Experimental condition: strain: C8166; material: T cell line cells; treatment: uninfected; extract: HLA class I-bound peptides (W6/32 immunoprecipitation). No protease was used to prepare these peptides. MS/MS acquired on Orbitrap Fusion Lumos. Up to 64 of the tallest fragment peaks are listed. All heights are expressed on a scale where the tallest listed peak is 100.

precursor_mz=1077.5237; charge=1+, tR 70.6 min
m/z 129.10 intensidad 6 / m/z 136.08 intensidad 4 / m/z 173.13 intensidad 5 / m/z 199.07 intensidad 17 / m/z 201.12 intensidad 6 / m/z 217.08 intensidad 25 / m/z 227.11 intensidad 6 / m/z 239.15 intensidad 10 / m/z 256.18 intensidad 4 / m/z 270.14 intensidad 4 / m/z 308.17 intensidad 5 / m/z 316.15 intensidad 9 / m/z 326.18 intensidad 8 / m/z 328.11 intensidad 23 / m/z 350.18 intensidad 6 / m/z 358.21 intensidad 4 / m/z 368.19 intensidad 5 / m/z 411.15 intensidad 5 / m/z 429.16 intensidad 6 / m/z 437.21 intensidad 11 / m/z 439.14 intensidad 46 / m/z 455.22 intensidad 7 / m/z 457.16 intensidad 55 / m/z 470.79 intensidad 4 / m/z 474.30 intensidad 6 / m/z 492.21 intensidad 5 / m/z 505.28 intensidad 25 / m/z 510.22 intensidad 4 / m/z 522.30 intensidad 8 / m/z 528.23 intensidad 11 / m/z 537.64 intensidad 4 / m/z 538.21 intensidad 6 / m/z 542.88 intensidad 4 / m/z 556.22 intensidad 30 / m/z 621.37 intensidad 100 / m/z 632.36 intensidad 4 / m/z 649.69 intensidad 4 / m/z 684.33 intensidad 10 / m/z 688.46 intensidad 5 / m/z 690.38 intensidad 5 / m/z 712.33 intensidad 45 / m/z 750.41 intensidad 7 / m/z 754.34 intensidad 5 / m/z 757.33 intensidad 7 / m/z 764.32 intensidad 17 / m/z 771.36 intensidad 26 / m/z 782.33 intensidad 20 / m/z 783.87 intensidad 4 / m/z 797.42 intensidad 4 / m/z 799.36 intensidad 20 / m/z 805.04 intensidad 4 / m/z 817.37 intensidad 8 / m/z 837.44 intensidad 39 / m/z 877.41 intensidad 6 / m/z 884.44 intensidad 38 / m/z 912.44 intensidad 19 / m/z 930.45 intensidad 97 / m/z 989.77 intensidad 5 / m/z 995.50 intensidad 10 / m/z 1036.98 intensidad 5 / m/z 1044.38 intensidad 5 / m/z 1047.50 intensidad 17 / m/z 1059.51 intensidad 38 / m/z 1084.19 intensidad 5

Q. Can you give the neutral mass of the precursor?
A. Applying (m/z − 1.00728) × 1 yields 1076.516 Da.

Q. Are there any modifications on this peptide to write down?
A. Yes, the peptide is modified: cyclisation to pyroglutamate on the N-terminus.

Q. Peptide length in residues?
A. It has 9 residues.

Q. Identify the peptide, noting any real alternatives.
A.
1. [Gln->pyro-Glu]-QESEVRSLF (99%)

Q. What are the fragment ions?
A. {"173.13": "int(SL-CO)", "199.07": "int(ES-H2O)", "201.12": "int(SL)", "217.08": "int(ES)", "256.18": "int(VR)", "316.15": "int(SEV)", "328.11": "b3", "429.16": "a4", "439.14": "b4-H2O", "457.16": "b4", "505.28": "y4-NH3", "522.30": "y4", "528.23": "a5", "538.21": "b5-H2O", "556.22": "b5", "621.37": "y5", "684.33": "a6", "712.33": "b6", "750.41": "y6", "771.36": "a7", "782.33": "b7-NH3", "799.36": "b7", "837.44": "y7", "884.44": "a8", "912.44": "b8", "1059.51": "precursor-H2O"}

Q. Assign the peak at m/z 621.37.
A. The ion y5 gives the peak at m/z 621.37; it corresponds to the last 5 residues (VRSLF), charge 1+.